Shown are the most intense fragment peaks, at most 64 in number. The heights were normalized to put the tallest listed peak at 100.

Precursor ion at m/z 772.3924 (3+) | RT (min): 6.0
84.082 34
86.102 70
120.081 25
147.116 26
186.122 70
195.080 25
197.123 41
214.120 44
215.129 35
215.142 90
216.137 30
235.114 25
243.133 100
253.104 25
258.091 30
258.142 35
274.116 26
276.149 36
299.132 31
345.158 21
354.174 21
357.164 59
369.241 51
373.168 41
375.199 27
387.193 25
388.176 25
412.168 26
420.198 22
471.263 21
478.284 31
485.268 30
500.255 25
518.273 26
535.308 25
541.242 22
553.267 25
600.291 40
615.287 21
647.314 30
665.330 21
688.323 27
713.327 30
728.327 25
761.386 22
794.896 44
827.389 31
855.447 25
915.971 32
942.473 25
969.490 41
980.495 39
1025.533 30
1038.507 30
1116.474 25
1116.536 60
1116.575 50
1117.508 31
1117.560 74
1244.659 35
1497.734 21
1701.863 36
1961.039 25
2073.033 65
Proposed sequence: EILEELC(+57.02)ALKPC(+57.02)VLEEIEK
Match probability: 50%
Runners-up: EILEELC(+57.02)ALKPC(+57.02)VLEELEK 50%
Leucine and isoleucine cannot be told apart here.
Measured neutral mass: 2314.155 Da
Explained peaks (first sequence):
84.082 34 unknown
86.102 70 unknown
120.081 25 unknown
147.116 26 unknown
186.122 70 y3-18^2+
195.080 25 unknown
197.123 41 unknown
214.120 44 unknown
215.129 35 unknown
215.142 90 a2
216.137 30 unknown
235.114 25 unknown
243.133 100 b2
253.104 25 unknown
258.091 30 unknown
258.142 35 y2-18
274.116 26 unknown
276.149 36 y2
299.132 31 unknown
345.158 21 internal LC(+57.02)A
354.174 21 unknown
357.164 59 unknown
369.241 51 unknown
373.168 41 unknown
375.199 27 unknown
387.193 25 unknown
388.176 25 unknown
412.168 26 unknown
420.198 22 unknown
471.263 21 unknown
478.284 31 unknown
485.268 30 b4
500.255 25 unknown
518.273 26 y4
535.308 25 unknown
541.242 22 unknown
553.267 25 unknown
600.291 40 unknown
615.287 21 unknown
647.314 30 y5
665.330 21 unknown
688.323 27 unknown
713.327 30 unknown
728.327 25 internal PC(+57.02)VLEE
761.386 22 unknown
794.896 44 y13^2+
827.389 31 unknown
855.447 25 unknown
915.971 32 y15^2+
942.473 25 unknown
969.490 41 unknown
980.495 39 y16^2+
1025.533 30 unknown
1038.507 30 unknown
1116.474 25 unknown
1116.536 60 unknown
1116.575 50 y9
1117.508 31 unknown
1117.560 74 unknown
1244.659 35 y10
1497.734 21 unknown
1701.863 36 y14
1961.039 25 unknown
2073.033 65 y17

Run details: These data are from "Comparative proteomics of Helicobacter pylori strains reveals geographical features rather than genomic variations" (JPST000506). Sample details: organism: Helicobacter pylori. Enzyme used for proteolysis: trypsin.